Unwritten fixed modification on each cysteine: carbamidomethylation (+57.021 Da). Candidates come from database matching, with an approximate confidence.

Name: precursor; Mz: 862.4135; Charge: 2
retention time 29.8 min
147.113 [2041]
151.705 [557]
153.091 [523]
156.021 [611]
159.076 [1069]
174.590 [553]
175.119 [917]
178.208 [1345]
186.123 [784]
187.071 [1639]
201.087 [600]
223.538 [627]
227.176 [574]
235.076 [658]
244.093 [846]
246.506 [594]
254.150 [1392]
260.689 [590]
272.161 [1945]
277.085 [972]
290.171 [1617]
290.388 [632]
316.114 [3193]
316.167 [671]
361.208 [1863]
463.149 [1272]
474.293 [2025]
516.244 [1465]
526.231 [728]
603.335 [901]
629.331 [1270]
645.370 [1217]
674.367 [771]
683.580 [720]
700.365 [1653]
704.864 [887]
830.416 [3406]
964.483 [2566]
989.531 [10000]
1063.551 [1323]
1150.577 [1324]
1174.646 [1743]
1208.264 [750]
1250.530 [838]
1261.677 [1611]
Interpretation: DAEM(+15.99)SGKPFAAELAE(+14.02)K, probability 0.90
Precursor error: -0.6 ppm | Matched intensity: 68% | Bond coverage: 11 of 15 | Protein's organism: Flavobacterium johnsoniae | Measured neutral mass: 1722.812 Da
Marked peaks:
| m/z | ion |
|---|---|
| 147.113 | y1 |
| 159.076 | a2 |
| 186.123 | internal GK |
| 187.071 | b2 |
| 201.087 | internal AE |
| 235.076 | internal M(+15.99)S |
| 272.161 | y2-H2O |
| 277.085 | internal EM(+15.99) |
| 290.171 | y2 |
| 316.114 | b3 |
| 316.167 | internal PFA |
| 361.208 | y3 |
| 463.149 | b4 |
| 474.293 | y4 |
| 516.244 | internal PFAAE |
| 603.335 | y5 |
| 629.331 | internal PFAAEL |
| 674.367 | y6 |
| 704.864 | y13^2 |
| 830.416 | precursor-CH4SO^2 |
| 989.531 | y9 |
| 1174.646 | y11 |
| 1250.530 | b12 |
| 1261.677 | y12 |

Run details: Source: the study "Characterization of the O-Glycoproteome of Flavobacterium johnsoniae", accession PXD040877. Sample from Flavobacterium johnsoniae UW101. Conditions of this sample: strain: UW101; extract: SDS-PAGE gel bands, trypsin digest. Proteins were cut into peptides with trypsin. MS used: Orbitrap Fusion Lumos.